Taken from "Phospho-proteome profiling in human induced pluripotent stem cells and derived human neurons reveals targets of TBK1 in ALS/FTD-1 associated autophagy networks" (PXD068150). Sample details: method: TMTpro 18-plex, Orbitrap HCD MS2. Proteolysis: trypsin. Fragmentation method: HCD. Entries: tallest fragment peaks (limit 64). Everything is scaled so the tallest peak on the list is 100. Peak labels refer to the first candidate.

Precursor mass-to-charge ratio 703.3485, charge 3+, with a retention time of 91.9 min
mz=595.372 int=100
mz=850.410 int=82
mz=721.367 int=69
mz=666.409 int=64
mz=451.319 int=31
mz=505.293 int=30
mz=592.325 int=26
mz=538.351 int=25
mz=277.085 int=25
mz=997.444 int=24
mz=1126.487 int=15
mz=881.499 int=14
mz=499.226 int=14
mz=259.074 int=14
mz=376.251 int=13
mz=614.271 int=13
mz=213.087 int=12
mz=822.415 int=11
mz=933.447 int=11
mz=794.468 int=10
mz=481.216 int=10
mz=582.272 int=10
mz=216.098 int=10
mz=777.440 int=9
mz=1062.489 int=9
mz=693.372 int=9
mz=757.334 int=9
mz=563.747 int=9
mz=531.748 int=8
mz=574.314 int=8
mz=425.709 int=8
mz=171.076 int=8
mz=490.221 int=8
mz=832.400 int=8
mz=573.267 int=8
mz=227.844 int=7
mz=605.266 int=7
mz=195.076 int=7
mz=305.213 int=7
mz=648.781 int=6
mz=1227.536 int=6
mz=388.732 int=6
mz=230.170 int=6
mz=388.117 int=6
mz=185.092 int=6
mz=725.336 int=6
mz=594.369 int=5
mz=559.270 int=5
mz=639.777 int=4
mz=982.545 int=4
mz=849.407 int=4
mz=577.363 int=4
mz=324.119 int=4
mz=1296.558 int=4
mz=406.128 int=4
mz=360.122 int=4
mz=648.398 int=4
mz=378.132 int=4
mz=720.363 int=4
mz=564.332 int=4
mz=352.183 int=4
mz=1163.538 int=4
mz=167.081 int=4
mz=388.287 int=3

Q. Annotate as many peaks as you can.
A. 216.098: internal SQ | 259.074: internal EM(ox)-H2O | 277.085: internal EM(ox) | 305.213: tag ion | 360.122: internal M(ox)ET-H2O | 376.251: b1 | 378.132: internal M(ox)ET | 388.117: internal EEM(ox)-H2O | 388.732: y5-H2O++ | 406.128: internal EEM(ox) | 451.319: y1 | 505.293: b2 | 538.351: y2 | 564.332: a3 | 574.314: b3-H2O | 577.363: y3-H2O | 592.325: b3 | 595.372: y3 | 648.398: y4-H2O | 666.409: y4 | 693.372: a4 | 721.367: b4 | 777.440: y5-NH3 | 794.468: y5 | 822.415: a5 | 832.400: b5-H2O | 850.410: b5 | 881.499: y6 | 933.447: b6-CH4SO | 982.545: y7 | 997.444: b6 | 1062.489: b7-CH4SO | 1126.487: b7 | 1163.538: b8-CH4SO | 1227.536: b8 | 1296.558: b9-H2O

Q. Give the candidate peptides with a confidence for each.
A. (tmtpro)-AESEEM(ox)ETSQAGSK(tmtpro) (0.99)

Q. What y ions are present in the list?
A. y1, y2, y3, y4, y5, y6 and y7.